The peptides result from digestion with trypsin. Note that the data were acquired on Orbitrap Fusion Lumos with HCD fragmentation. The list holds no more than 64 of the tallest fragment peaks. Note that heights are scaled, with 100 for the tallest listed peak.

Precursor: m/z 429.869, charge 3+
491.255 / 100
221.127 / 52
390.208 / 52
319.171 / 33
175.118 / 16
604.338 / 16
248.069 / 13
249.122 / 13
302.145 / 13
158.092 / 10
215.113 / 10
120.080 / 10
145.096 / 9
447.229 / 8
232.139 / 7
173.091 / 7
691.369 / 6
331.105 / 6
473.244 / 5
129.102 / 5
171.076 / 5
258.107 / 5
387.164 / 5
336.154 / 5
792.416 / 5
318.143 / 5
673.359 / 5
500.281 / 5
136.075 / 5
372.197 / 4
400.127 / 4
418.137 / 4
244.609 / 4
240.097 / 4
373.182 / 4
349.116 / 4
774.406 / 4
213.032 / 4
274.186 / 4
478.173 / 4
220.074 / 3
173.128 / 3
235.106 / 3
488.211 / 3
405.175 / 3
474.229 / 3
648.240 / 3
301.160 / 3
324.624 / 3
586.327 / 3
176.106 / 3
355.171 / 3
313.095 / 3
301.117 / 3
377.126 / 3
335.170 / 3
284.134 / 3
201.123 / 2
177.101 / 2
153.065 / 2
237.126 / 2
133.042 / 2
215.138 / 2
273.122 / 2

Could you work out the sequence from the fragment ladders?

Neutral mass 1286.585 Da (precursor m/z 429.869, 3+).

y-ion ladder, read starting at the C-terminus, from H2O plus a proton (19.018):
y1 175.118: +156.100 = R
y2 232.139: +57.021 = G
y3 319.171: +87.032 = S
y4 390.208: +71.037 = A
y5 491.255: +101.047 = T
y6 604.338: +113.083 = L/I
y7 691.369: +87.031 = S
y8 792.416: +101.047 = T
Subtract the last y ion from the whole peptide (MH+): 495.18 = a stretch of undetermined residues

b-ion series, N-terminus onward, starting at 1.007 (a proton):
b2 249.122: +248.115 = a gap that fits F + T (order open)
b3 336.154: +87.032 = S

Joining the ladders at b 336.154 and y 792.416: 160.03 = C(+57.02)

So far the sequence reads [248.115 Da]SC(+57.02)TSLTASGR, with masses in place of the unread parts. Each L may be isoleucine.

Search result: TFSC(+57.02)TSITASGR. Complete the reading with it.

248.115: TF, 248.116 by calculation
The whole peptide comes to 1286.593 Da, against 1286.585 measured.

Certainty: firm
Ion assignments: 491.255 -> y5+; 221.127 -> a2+; 390.208 -> y4+; 319.171 -> y3+; 175.118 -> y1+; 604.338 -> y6+; 248.069 -> int SC(+57.02); 249.122 -> b2+; 302.145 -> y3-NH3+; 158.092 -> y1-NH3+; 215.113 -> y2-NH3+; 120.080 -> imm F; 145.096 -> int TA-CO; 232.139 -> y2+; 173.091 -> int TA; 691.369 -> y7+; 331.105 -> int SC(+57.02)T-H2O; 473.244 -> y5-H2O+; 336.154 -> b3+; 792.416 -> y8+; 318.143 -> b3-H2O+; 673.359 -> y7-H2O+; 372.197 -> y4-H2O+; 373.182 -> y4-NH3+; 349.116 -> int SC(+57.02)T; 774.406 -> y8-H2O+; 478.173 -> b4-H2O+; 220.074 -> int SC(+57.02)-CO; 173.128 -> int SI-CO; 235.106 -> int FS; 474.229 -> y5-NH3+; 301.160 -> y3-H2O+; 586.327 -> y6-H2O+; 201.123 -> int SI; 237.126 -> y5-H2O++; 133.042 -> imm C(cam); 215.138 -> int IT